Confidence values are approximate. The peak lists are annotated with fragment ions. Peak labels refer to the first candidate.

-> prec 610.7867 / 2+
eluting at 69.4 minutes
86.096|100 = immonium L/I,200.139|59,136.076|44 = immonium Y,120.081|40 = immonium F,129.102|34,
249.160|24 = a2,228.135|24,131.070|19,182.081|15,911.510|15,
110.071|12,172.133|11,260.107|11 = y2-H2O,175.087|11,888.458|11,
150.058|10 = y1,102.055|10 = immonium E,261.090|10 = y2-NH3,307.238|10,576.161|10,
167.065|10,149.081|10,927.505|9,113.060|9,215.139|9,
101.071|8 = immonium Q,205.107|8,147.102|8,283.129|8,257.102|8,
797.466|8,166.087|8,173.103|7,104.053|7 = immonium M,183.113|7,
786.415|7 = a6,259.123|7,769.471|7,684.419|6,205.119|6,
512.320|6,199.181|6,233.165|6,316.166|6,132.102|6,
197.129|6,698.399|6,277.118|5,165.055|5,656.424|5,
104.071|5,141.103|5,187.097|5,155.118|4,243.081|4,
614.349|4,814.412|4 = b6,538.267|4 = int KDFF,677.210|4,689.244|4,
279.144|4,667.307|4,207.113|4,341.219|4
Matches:
  YIKDFFEQM: 80%
Precursor neutral mass: 1219.559 Da

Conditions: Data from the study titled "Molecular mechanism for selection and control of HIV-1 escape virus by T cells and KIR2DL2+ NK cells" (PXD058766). Species listed for the study: Homo sapiens and Human immunodeficiency virus 1. Sample details: strain: CD4.221-C*12:02; material: B lymphoblastoid cells; treatment: HIV-1 NL4-3 PolV472A infection; genotype: virus Pol V472A mutant; time: 3 days post infection; extract: HLA class I peptides (W6/32 immunoprecipitation); fraction: even fraction pool. Digestion protocol: none (no protease). Instrument for these spectra: Q Exactive HF.